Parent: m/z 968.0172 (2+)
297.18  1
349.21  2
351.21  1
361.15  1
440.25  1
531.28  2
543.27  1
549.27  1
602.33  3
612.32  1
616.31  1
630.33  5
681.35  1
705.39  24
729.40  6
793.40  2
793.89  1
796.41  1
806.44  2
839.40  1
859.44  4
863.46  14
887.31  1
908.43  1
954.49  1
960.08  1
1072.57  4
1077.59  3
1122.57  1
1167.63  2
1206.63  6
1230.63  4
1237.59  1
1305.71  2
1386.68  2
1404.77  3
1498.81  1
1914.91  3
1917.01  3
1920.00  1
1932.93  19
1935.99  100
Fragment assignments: 351.21: y3+ | 705.39: y7+ | 806.44: y8+ | 863.46: y9+ | 1077.59: y10+ | 1206.63: y11+ | 1305.71: y12+ | 1404.77: y13+ | 630.33: b6+ | 729.40: b7+ | 1072.57: b9+ | 1230.63: b11+ | 612.32: b6-H2O+ | 602.33: a6+ | 361.15: ISC[Carbamidomethyl] internal
Proposed sequence: GISC[Carbamidomethyl]IVVEK[hydroxyisobutyryl]GTPGLSFGK (40%); else something else (60%)
Measured neutral mass: 1934.020 Da

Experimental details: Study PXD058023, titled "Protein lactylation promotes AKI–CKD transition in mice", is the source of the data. Biological source: Mus musculus. The sample: material: kidney. Protease used: trypsin. The instrument was timsTOF Pro. The peak lists were processed by MaxQuant, which moves fragments of known charge to their 1+ m/z.